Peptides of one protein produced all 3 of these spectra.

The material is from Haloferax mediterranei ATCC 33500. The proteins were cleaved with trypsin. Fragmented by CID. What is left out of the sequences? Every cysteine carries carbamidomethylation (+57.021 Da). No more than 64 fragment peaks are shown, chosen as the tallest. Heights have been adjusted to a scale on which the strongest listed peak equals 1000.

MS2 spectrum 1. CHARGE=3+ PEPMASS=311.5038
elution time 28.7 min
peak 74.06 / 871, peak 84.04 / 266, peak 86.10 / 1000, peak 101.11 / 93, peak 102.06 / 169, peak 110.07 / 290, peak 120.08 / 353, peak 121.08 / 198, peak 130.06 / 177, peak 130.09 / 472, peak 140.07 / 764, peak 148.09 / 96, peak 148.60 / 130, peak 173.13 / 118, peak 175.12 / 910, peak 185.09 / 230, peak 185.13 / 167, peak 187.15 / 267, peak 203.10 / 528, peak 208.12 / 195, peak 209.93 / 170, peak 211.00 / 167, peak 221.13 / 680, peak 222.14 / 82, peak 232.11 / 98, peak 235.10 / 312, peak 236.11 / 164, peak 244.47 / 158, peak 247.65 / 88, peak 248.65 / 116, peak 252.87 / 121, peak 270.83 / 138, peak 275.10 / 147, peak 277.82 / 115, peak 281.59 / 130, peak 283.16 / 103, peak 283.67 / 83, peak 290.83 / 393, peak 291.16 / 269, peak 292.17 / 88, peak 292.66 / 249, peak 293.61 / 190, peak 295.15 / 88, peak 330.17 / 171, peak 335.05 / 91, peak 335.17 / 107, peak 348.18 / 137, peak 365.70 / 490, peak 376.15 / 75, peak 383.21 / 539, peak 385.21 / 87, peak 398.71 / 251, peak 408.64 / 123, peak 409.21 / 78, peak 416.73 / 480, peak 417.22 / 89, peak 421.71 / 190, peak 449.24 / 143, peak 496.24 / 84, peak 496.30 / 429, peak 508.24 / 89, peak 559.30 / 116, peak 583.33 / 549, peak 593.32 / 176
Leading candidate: TTFSIAHR
Probability correct: 99%
Ion assignments: 74.06 a1; 86.10 Imm-L/I; 110.07 Imm-H; 120.08 Imm-F; 175.12 y1; 185.09 b2-H2O; 185.13 IA internal; 203.10 b2; 248.65 y4(2+); 277.82 y7(3+); 283.16 y5-H2O(2+); 292.17 y5(2+); 365.70 y6(2+); 383.21 y3; 449.24 TFSI internal; 496.30 y4; 583.33 y5

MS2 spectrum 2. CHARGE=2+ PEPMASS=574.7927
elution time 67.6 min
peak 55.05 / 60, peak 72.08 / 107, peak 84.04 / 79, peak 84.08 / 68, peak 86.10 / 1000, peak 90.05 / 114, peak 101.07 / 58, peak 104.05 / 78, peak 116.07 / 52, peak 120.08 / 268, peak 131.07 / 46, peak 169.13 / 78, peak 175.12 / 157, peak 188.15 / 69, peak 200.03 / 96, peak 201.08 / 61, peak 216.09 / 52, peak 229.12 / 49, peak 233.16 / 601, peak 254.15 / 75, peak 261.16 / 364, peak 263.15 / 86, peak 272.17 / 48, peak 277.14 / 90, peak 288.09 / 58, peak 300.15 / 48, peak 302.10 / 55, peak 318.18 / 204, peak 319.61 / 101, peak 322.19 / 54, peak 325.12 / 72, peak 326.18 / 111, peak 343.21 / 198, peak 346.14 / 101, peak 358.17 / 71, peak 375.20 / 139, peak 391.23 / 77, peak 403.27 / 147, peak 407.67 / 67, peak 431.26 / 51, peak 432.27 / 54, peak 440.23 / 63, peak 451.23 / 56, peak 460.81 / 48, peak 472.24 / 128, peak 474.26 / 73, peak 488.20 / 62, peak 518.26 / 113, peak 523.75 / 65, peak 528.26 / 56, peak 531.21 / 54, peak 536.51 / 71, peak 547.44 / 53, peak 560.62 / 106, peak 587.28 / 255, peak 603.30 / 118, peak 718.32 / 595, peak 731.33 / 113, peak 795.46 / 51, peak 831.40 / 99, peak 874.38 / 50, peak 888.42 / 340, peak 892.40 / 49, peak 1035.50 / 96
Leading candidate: IFGLMDEPAR
Probability correct: 99%
Ion assignments: 86.10 Imm-L/I; 104.05 Imm-M; 120.08 Imm-F; 175.12 y1; 233.16 a2; 261.16 b2; 318.18 b3; 326.18 y3-NH3; 343.21 y3; 403.27 a4; 431.26 b4; 472.24 y4; 518.26 y9(2+); 587.28 y5; 718.32 y6; 831.40 y7; 888.42 y8; 1035.50 y9

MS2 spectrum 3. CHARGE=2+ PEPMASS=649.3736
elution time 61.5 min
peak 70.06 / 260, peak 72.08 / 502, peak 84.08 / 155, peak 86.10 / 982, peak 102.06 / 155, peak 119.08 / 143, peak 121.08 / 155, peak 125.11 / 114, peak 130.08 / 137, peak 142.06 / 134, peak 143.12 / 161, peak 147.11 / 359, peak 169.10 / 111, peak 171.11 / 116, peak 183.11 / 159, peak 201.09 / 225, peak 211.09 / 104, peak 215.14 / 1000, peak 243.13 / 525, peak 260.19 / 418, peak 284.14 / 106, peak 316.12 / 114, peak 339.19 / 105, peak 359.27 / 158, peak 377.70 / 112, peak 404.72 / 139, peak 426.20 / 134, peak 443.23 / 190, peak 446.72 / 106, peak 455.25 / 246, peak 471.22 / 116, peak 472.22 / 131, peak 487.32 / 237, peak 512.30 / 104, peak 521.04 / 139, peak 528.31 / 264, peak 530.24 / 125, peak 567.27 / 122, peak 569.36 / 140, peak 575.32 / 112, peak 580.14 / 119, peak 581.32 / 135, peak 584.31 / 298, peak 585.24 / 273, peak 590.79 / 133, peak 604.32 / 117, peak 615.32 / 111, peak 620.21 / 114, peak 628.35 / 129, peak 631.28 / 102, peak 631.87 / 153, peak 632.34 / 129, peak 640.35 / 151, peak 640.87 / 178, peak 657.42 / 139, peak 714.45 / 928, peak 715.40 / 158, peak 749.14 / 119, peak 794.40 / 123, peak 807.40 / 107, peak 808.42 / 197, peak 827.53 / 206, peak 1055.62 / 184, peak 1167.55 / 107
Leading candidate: LENNLGGIQVIK
Probability correct: 90%
Ion assignments: 72.08 Imm-V; 86.10 Imm-L/I; 102.06 Imm-E; 130.08 y1-NH3; 147.11 y1; 171.11 LG internal; 215.14 a2; 243.13 b2; 260.19 y2; 359.27 y3; 471.22 b4; 487.32 y4; 528.31 y10(2+); 567.27 b5-NH3; 584.31 b5; 640.87 parent-NH3(2+); 657.42 y6; 714.45 y7; 794.40 b8-NH3; 827.53 y8; 1055.62 y10

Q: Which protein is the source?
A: ABC transporter ATP-binding protein (mdlB, I3R1V2).

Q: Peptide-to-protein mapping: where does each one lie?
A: LENNLGGIQVIK (238-249), IFGLMDEPAR (357-366), TTFSIAHR (570-577).

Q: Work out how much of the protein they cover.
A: The coverage comes to 30 of 645 residues, or 5%.